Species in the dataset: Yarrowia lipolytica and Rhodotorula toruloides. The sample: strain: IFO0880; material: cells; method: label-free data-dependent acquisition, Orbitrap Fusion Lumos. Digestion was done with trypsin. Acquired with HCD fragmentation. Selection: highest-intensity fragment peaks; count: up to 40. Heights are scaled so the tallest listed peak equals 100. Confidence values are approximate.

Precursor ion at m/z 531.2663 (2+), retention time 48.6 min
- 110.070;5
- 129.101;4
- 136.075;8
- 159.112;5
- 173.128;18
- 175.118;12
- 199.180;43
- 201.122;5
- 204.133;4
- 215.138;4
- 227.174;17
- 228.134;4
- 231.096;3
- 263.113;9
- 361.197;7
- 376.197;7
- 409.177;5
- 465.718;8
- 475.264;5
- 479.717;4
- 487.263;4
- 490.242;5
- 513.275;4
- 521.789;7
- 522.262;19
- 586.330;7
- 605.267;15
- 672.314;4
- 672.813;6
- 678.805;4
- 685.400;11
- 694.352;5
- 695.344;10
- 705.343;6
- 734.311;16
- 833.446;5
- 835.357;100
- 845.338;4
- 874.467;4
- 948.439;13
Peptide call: LLTEDEWR, very high
Elemental formula: C47H72N12O16; Matched intensity: 63%; Bond coverage: 7 of 7; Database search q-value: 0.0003; Observed mass: 1060.518 Da; Residues whose order the peaks leave open: none
Peak labels: 175.12 [y1], 199.18 [a2], 215.14 [LT internal], 227.17 [b2], 231.10 [TE internal], 361.20 [y2], 409.18 [y6-H2O 2+], 465.72 [y7-H2O 2+], 490.24 [y3], 522.26 [p-H2O 2+], 605.27 [y4], 734.31 [y5], 835.36 [y6], 948.44 [y7]